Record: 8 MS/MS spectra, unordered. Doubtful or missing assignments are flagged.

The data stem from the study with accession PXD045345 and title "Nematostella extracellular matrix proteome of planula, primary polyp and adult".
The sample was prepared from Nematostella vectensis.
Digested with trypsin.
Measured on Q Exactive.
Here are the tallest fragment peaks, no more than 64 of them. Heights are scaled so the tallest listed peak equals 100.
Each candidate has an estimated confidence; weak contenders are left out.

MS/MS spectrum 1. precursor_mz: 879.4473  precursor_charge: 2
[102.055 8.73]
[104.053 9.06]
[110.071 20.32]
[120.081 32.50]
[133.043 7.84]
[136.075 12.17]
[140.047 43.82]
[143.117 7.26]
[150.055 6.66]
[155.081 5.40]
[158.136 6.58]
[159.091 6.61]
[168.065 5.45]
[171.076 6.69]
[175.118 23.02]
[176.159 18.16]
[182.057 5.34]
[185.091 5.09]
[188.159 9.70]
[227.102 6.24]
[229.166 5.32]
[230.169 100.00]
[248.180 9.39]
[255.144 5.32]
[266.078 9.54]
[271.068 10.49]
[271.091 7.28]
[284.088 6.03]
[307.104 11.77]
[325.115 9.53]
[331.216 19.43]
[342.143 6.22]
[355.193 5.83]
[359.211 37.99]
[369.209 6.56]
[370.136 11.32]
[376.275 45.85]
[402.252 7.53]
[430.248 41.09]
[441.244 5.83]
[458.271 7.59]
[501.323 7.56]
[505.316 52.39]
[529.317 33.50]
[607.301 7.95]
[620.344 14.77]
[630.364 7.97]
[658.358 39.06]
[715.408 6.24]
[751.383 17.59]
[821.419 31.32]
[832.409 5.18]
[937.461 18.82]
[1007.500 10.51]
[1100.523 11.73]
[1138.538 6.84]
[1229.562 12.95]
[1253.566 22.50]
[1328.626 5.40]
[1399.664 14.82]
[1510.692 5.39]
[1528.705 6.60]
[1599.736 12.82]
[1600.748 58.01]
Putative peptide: [+229.1629]-EAVEYWMDEK[+229.1629] (99%)
Chemical formula: C74[13C]8H122N14[15N]2O24S
Calculated mass: 1756.8748 Da
Precursor mass error: +3.0 ppm
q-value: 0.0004
Species: Nematostella vectensis
Labelled peaks: y1 +K[+229.1629] = 376.275, y2 +E = 505.316, y3 +D = 620.344, y4 +M = 751.383, y5 +W = 937.461, y6 +Y = 1100.523, y7 +E = 1229.562, y8 +V = 1328.626, y9 +A = 1399.664, b1 +[+229.1629]-E = 359.211, b2 +A = 430.248, b3 +V = 529.317, b4 +E = 658.358, b5 +Y = 821.419, b6 +W = 1007.500, b7 +M = 1138.538, b8 +D = 1253.566, a1 = 331.216, a2 = 402.252, a3 = 501.323, a4 = 630.364, imm(E) = 102.055, imm(M) = 104.053, imm(Y) = 136.075, imm(W) = 159.091, whole tag = 230.169

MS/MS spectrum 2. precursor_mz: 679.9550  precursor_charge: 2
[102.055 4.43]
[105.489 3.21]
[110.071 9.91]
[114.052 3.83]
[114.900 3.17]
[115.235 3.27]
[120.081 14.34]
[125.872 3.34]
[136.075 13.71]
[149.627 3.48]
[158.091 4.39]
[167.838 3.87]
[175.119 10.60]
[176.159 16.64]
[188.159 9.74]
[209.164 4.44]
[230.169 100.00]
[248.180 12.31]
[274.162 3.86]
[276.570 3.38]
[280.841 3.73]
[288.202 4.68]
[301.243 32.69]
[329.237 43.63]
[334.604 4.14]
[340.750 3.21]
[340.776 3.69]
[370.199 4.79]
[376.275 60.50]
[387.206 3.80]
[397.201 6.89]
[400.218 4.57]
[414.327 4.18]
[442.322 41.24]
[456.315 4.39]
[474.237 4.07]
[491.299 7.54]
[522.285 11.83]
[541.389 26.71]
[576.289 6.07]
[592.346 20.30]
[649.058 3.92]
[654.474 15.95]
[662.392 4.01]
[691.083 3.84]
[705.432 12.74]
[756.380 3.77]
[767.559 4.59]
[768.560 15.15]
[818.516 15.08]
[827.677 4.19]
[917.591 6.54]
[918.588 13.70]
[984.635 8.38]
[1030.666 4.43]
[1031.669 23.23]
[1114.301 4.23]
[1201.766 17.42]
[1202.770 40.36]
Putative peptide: [+229.1629]-VLVIITDK[+229.1629] (50%); or [+229.1629]-VLVLITDK[+229.1629] (50%)
I/L variants: identical fragment masses.
Labelled peaks (first sequence): y1 +K[+229.1629] = 376.275, y2 +D = 491.299, y3 +T = 592.346, y4 +I = 705.432, y5 +I = 818.516, y6 +V = 917.591, y7 +L = 1030.666, b1 +[+229.1629]-V = 329.237, b2 +L = 442.322, b3 +V = 541.389, b4 +I = 654.474, b5 +I = 767.559, a1 = 301.243, a2 = 414.327, whole tag = 230.169

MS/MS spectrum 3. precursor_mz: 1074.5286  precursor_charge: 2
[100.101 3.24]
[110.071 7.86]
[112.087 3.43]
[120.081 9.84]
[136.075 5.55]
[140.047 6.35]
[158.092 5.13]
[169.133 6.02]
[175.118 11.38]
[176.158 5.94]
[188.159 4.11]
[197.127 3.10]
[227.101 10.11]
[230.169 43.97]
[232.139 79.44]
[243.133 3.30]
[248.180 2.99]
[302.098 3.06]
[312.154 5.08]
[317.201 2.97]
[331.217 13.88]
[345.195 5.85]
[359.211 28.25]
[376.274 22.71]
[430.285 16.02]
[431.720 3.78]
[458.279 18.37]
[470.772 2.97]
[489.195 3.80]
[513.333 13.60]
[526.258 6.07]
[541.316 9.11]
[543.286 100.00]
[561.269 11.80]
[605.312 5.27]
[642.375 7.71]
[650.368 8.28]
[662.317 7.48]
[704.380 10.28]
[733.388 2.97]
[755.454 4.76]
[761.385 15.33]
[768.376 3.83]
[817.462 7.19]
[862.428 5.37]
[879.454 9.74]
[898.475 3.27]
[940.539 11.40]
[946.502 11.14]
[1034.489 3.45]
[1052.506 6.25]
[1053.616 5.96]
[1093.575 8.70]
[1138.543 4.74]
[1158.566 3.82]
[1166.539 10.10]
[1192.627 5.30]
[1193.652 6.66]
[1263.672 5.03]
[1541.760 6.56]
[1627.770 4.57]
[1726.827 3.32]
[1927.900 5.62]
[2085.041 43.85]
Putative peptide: [+229.1629]-EVM[+15.9949]YLEFVAYDPVDGR (99%)
Chemical formula: C95[13C]4H147N20[15N]O30S
Calculated mass: 2147.0448 Da
Precursor mass error: -1.0 ppm
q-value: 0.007
Species: Nematostella vectensis
Labelled peaks: y1 +R = 175.118, y2 +G = 232.139, y5 +PVD = 543.286, y10 = 1138.543, b1 +[+229.1629]-E = 359.211, b2 +V = 458.279, b3 +M[+15.9949] = 605.312, b4 +Y = 768.376, y1-NH3 = 158.092, y5-NH3 = 526.258, y10-NH3++ = 561.269, b3-CH4SO = 541.316, b4-CH4SO = 704.380, b5-CH4SO = 817.462, b6-CH4SO = 946.502, b7-CH4SO = 1093.575, b9-CH4SO = 1263.672, b11-CH4SO = 1541.760, a1 = 331.217, a2 = 430.285, int PV-CO = 169.133, int PV = 197.127, int LE = 243.133, int DPV = 312.154, imm(R-NH3) = 112.087, imm(F) = 120.081, imm(Y) = 136.075, whole tag = 230.169

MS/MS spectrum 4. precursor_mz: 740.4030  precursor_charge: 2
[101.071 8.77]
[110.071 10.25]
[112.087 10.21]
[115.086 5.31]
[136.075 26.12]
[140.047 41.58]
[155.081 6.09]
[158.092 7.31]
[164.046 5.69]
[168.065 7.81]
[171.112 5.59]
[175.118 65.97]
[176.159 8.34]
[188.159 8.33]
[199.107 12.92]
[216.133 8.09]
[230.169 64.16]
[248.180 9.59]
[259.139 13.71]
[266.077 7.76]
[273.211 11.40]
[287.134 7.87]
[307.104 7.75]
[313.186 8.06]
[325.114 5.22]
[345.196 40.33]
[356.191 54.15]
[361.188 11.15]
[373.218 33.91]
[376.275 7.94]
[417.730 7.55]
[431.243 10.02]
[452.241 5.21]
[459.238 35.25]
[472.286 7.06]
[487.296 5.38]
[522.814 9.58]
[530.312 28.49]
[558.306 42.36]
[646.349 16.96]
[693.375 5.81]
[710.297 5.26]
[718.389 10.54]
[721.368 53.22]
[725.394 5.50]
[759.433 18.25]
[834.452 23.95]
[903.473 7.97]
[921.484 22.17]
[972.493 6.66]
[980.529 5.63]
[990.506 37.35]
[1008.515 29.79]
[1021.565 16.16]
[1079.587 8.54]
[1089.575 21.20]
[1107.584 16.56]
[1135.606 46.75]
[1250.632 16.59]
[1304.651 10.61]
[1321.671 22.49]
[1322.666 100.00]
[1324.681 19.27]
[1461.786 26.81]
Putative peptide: [+229.1629]-DNVYLSSVPTR (99%)
Chemical formula: C62[13C]4H107N16[15N]O21
Calculated mass: 1478.7932 Da
Precursor mass error: -1.2 ppm
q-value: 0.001
Species: Nematostella vectensis
Labelled peaks: y1 +R = 175.118, y3 +PT = 373.218, y4 +V = 472.286, y6 +SS = 646.349, y7 +L = 759.433, y9 +VY = 1021.565, y10 +N = 1135.606, b1 +[+229.1629]-D = 345.196, b2 +N = 459.238, b3 +V = 558.306, b4 +Y = 721.368, b5 +L = 834.452, b6 +S = 921.484, b7 +S = 1008.515, b8 +V = 1107.584, y1-NH3 = 158.092, y2-NH3 = 259.139, y3-NH3 = 356.191, b6-H2O = 903.473, b7-H2O = 990.506, b8-H2O = 1089.575, a2 = 431.243, a3 = 530.312, a4 = 693.375, a8 = 1079.587, int PT-CO = 171.112, int PT = 199.107, imm(R-NH3) = 112.087, imm(Y) = 136.075, whole tag = 230.169

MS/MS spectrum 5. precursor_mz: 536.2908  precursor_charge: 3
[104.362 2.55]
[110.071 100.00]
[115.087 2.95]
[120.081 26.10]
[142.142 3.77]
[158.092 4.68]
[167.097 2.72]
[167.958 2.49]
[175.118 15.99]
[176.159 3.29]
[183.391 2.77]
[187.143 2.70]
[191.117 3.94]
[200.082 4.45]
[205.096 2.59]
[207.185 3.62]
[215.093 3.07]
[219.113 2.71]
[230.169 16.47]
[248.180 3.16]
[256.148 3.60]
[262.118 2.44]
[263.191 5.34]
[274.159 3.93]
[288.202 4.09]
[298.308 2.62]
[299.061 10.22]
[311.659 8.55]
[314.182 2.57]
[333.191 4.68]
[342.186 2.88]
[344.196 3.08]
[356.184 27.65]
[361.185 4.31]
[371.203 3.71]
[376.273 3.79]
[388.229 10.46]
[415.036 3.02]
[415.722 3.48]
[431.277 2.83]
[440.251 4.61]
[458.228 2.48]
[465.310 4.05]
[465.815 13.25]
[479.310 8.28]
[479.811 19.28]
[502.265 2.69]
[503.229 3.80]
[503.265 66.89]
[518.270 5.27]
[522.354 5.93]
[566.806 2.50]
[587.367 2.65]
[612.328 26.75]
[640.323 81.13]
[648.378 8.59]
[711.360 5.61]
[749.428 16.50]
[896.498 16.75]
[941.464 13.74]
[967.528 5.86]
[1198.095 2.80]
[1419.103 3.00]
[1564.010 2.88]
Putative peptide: [+229.1629]-ASDHAFTIFGGVR (99%)
Chemical formula: C70[13C]4H112N19[15N]O20
Calculated mass: 1605.8466 Da
Precursor mass error: +2.4 ppm
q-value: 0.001
Species: Nematostella vectensis
Labelled peaks: y1 +R = 175.118, y4 +GGV = 388.229, y6 +IF = 648.378, y7 +T = 749.428, y8 +F = 896.498, y9 +A = 967.528, b3 +[+229.1629]-ASD = 503.265, b4 +H = 640.323, b5 +A = 711.360, b5++ = 356.184, y1-NH3 = 158.092, y3-NH3 = 314.182, y4-NH3 = 371.203, y5-NH3 = 518.270, b4-H2O++ = 311.659, b7-H2O = 941.464, a4 = 612.328, int AF-CO = 191.117, int FG = 205.096, int AF = 219.113, int FGG = 262.118, int FGGV = 361.185, imm(H) = 110.071, imm(F) = 120.081, whole tag = 230.169

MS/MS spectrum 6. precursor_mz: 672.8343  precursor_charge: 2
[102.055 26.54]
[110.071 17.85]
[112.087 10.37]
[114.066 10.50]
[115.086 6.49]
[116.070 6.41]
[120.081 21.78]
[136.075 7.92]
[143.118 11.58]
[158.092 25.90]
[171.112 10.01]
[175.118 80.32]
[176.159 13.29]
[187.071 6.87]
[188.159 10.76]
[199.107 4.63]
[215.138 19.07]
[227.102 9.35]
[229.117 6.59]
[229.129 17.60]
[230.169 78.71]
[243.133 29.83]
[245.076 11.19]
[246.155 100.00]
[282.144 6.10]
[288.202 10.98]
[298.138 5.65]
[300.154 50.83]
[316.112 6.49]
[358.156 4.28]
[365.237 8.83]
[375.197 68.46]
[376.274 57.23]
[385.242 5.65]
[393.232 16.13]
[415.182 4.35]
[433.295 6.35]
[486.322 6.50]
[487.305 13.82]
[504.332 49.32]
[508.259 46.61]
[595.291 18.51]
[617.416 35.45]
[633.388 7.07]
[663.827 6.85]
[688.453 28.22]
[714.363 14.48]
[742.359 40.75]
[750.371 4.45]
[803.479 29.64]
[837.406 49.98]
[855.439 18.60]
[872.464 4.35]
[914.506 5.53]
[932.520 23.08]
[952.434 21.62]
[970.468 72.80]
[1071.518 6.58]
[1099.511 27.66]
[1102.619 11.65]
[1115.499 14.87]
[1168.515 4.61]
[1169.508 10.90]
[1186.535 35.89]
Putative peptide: [+229.1629]-YDSFLDEAR (99%)
Chemical formula: C57[13C]4H90N13[15N]O20
Calculated mass: 1343.6560 Da
Precursor mass error: -1.5 ppm
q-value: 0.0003
Species: Nematostella vectensis
Labelled peaks: y1 +R = 175.118, y2 +A = 246.155, y3 +E = 375.197, y6 +FLD = 750.371, y7 +S = 837.406, y8 +D = 952.434, b1 +[+229.1629]-Y = 393.232, b2 +D = 508.259, b3 +S = 595.291, b4 +F = 742.359, b5 +L = 855.439, b6 +D = 970.468, b7 +E = 1099.511, y1-NH3 = 158.092, y2-NH3 = 229.129, a1 = 365.237, a4 = 714.363, a7 = 1071.518, parent-H2O++ = 663.827, int LD = 229.117, int DE = 245.076, int DEA = 316.112, imm(E) = 102.055, imm(R-NH3) = 112.087, imm(F) = 120.081, imm(Y) = 136.075, whole tag = 230.169

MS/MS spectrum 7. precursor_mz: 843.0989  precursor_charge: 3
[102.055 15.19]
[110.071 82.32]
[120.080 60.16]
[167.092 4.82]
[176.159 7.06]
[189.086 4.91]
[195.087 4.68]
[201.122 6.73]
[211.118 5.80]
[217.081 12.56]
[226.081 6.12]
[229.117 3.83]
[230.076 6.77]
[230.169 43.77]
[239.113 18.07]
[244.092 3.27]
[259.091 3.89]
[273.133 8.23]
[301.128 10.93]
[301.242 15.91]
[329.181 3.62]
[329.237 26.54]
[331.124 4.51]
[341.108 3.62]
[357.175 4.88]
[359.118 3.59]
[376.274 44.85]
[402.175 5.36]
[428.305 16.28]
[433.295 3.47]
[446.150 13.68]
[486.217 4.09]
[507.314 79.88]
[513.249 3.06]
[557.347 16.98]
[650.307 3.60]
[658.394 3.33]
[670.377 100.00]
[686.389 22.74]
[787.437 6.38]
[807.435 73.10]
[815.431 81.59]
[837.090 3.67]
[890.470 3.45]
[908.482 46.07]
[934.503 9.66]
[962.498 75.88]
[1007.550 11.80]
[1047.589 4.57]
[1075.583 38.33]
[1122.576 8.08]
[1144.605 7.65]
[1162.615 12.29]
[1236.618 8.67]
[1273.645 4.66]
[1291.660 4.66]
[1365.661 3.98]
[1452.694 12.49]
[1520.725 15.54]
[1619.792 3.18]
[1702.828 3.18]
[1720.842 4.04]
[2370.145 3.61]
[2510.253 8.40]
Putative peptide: [+229.1629]-VVEEEFISENDVTHYMK[+229.1629] (99%)
Chemical formula: C107[13C]8H177N23[15N]2O36S
Calculated mass: 2526.2718 Da
Precursor mass error: +1.2 ppm
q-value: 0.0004
Labelled peaks: y1 +K[+229.1629] = 376.274, y2 +M = 507.314, y3 +Y = 670.377, y4 +H = 807.435, y5 +T = 908.482, y6 +V = 1007.550, y7 +D = 1122.576, y8 +N = 1236.618, y9 +E = 1365.661, y10 +S = 1452.694, b1 +[+229.1629]-V = 329.237, b2 +V = 428.305, b3 +E = 557.347, b4 +E = 686.389, b5 +E = 815.431, b6 +F = 962.498, b7 +I = 1075.583, b8 +S = 1162.615, b9 +E = 1291.660, b11 +ND = 1520.725, b12 +V = 1619.792, b13 +T = 1720.842, y5-H2O = 890.470, b8-H2O = 1144.605, b9-H2O = 1273.645, b13-H2O = 1702.828, a1 = 301.242, a4 = 658.394, a5 = 787.437, a6 = 934.503, a7 = 1047.589, parent-H2O+++ = 837.090, int SE-CO = 189.086, int IS = 201.122, int TH-CO = 211.118, int SE = 217.081, int EN-H2O = 226.081, int VE = 229.117, int ND = 230.076, int TH = 239.113, int EN = 244.092, int EE = 259.091, int HY-CO = 273.133, int HY = 301.128, int SEN = 331.124, int END-H2O = 341.108, int END = 359.118, int THY = 402.175, int SEND = 446.150, imm(E) = 102.055, imm(H) = 110.071, imm(F) = 120.080, whole tag = 230.169

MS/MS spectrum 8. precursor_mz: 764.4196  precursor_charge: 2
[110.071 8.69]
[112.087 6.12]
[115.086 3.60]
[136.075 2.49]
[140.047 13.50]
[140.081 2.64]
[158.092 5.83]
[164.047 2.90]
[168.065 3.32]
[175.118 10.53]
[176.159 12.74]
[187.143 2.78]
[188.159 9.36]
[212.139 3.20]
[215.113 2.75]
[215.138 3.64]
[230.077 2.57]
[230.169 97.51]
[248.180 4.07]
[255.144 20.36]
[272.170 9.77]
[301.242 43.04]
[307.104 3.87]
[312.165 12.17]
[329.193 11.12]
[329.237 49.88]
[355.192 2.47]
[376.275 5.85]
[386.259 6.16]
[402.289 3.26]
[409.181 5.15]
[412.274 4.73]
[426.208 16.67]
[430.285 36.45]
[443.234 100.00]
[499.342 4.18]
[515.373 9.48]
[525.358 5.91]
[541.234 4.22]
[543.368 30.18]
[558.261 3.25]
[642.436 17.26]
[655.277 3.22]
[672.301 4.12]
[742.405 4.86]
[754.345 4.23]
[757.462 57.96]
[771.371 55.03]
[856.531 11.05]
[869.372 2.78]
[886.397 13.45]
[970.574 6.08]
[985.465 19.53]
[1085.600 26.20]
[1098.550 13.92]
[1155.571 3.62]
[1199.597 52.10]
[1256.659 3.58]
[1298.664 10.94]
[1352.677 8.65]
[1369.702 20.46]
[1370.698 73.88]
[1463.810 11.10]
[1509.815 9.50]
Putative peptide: [+229.1629]-VTIVDVNDNGPR (99%)
Chemical formula: C62[13C]4H111N18[15N]O22
Calculated mass: 1526.8256 Da
Precursor mass error: -0.6 ppm
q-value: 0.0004
Labelled peaks: y1 +R = 175.118, y2 +P = 272.170, y3 +G = 329.193, y4 +N = 443.234, y5 +D = 558.261, y6 +N = 672.301, y7 +V = 771.371, y8 +D = 886.397, y9 +V = 985.465, y10 +I = 1098.550, y11 +T = 1199.597, b1 +[+229.1629]-V = 329.237, b2 +T = 430.285, b3 +I = 543.368, b4 +V = 642.436, b5 +D = 757.462, b6 +V = 856.531, b7 +N = 970.574, b8 +D = 1085.600, b10 +NG = 1256.659, y1-NH3 = 158.092, y2-NH3 = 255.144, y3-NH3 = 312.165, y4-NH3 = 426.208, y5-NH3 = 541.234, y6-NH3 = 655.277, y7-NH3 = 754.345, y8-NH3 = 869.372, b2-H2O = 412.274, b3-H2O = 525.358, a1 = 301.242, a2 = 402.289, a3 = 515.373, int TI-CO = 187.143, int TI = 215.138, int ND = 230.077, imm(R-NH3) = 112.087, whole tag = 230.169